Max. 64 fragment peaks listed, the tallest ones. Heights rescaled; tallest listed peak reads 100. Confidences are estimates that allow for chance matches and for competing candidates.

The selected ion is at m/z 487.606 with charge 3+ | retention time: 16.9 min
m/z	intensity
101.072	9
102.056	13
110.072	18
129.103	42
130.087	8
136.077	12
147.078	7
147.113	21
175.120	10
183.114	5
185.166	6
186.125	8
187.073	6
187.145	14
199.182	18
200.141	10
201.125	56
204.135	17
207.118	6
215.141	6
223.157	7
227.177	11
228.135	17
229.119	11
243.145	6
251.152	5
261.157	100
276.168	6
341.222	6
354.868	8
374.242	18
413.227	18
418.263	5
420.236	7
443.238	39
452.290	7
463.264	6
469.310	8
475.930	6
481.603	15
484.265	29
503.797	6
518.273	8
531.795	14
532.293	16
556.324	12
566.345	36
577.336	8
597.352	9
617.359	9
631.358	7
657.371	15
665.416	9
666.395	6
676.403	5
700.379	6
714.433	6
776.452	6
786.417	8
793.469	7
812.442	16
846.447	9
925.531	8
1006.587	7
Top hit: EGLVHISQLAHTR (prob. 99%)
Modified residues: none
Formula: C63H105N21O19
Calculated mass: 1459.7896 Da
Intensity explained: 28%
Bond coverage: 9 of 12
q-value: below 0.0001
Neutral mass: 1459.796 Da
Order taken from the database: E1-G2, L3-V4, S7-Q8
Peak identities:
imm Q: 101.072
a1: 102.056
imm H: 110.072
y1: 175.120
b2: 187.073
y3++: 207.118
y2: 276.168
y3: 413.227
y8++: 463.264
precursor-H2O+++: 481.603
y4: 484.265
b5-H2O: 518.273
y9++: 531.795
y9++ 13C: 532.293
y5: 597.352
b6-H2O: 631.358
y12-H2O++: 657.371
y7: 812.442
b8-H2O: 846.447
y8: 925.531
Probably co-isolated: TKALYVETIGNPR, 3+, precursor 487.94. Ions: y4 443.238, y5 556.324, b5 577.336, b6 676.403, y7 786.417

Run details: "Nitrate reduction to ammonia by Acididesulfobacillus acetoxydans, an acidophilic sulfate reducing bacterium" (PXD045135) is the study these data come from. The sample comes from Acididesulfobacillus acetoxydans. Experimental condition: strain: DSM 29876; material: cells; medium: anoxic basal medium with glycerol and yeast extract; time: mid-exponential phase; treatment: nitrate as electron acceptor (20 mM nitrate). The sample was digested using trypsin. Acquired on Orbitrap Exploris 480 with HCD.